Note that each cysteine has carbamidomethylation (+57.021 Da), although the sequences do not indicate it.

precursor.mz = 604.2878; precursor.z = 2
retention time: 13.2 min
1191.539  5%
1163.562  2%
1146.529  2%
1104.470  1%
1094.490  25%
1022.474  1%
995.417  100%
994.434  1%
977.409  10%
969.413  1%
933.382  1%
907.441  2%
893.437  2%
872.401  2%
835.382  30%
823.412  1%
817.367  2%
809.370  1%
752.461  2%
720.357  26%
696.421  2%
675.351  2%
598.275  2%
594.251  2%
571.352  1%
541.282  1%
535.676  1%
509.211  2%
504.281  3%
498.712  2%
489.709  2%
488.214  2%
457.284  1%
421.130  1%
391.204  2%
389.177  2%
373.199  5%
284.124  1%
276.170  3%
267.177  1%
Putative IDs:
  IVCDN[Deamidated]TLDTR (confidence 95%)
PTMs: deamidation on N5 | Theoretical neutral mass: 1206.5551 Da | Mass error: +5.0 ppm | Share of listed intensity explained: 80% | Bond coverage: 7 of 9 | Observed mass: 1206.561 Da | Residues whose order the peaks leave open: N5-T6, T9-R10
Peak identities: {"y2+": 276.170, "y4+": 504.281, "y6+": 720.357, "y7+": 835.382, "y8+": 995.417, "y9+": 1094.490, "b3+": 373.199, "b4+": 488.214, "b7+": 817.367, "y8-H2O+": 977.409}

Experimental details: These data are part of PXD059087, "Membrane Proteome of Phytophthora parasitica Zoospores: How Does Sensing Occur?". Sample species: Phytophthora nicotianae. Flagella and cell bodies separated, membrane proteins enriched (Mem-PER kit), SDS-PAGE gel bands trypsin-digested, C18 desalted; nanoElute C18 Aurora column, timsTOF Pro, positive DDA-PASEF, PEAKS label-free quantification. Recorded for this sample: material: zoospore flagella membrane fraction; time: zoospore stage; medium: V8 liquid medium, then 2% water agar for 7 days, zoospores released in water; extract: membrane-enriched (Mem-PER), SDS-PAGE gel band in-gel tryptic digest. Cleaved with trypsin. The spectra were recorded on timsTOF Pro.